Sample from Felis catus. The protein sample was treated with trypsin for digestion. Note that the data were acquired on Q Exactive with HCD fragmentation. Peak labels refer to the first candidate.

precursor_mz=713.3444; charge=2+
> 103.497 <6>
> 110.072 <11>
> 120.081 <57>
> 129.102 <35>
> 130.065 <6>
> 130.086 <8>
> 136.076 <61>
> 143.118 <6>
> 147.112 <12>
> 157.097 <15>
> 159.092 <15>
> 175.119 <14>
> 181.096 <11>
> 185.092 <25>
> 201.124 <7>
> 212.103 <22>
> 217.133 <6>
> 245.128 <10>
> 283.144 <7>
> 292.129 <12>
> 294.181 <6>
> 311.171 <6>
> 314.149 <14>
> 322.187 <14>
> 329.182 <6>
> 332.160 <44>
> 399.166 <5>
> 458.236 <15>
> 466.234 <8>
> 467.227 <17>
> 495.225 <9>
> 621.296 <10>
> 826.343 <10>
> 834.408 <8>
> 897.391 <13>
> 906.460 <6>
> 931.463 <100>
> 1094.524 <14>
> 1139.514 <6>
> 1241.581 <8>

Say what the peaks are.
- 120.081: imm F
- 136.076: imm Y
- 157.097: a2+
- 175.119: y1+
- 185.092: b2+
- 212.103: int(PN)
- 217.133: int(PF-CO)
- 245.128: int(PF)
- 311.171: int(PNV)
- 314.149: b3-H2O+
- 332.160: b3+
- 458.236: y4+
- 466.234: y8++
- 467.227: a4+
- 495.225: b4+
- 621.296: y5+
- 834.408: y7+
- 931.463: y8+
- 1094.524: y9+
- 1241.581: y10+

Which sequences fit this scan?
SPFYPNVYPGER
Assignment confidence: 0.99